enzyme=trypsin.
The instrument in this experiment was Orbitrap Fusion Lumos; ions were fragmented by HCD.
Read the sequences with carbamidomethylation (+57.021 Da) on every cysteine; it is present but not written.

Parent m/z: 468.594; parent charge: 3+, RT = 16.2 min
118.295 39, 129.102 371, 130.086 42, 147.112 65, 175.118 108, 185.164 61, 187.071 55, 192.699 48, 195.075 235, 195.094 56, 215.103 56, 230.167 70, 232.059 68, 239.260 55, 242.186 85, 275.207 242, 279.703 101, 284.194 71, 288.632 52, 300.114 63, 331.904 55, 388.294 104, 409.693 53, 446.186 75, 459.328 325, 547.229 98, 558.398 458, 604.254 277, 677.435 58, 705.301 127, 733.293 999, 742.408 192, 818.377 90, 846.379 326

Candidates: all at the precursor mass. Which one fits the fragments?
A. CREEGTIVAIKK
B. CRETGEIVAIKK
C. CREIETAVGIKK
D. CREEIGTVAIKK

The answer is B. Totals of matched b and y ions: 10 for A, 12 for B, 4 for C and 9 for D.

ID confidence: 99%
Labelled peaks:
147.112,y1
275.207,y2
388.294,y3
459.328,y4
230.167,y4^2
558.398,y5
279.703,y5^2
446.186,b3
547.229,b4
604.254,b5
733.293,b6
846.379,b7
129.102,y1-H2O
130.086,y1-NH3
300.114,b2-NH3
705.301,a6
818.377,a7
187.071,GE internal
242.186,IK internal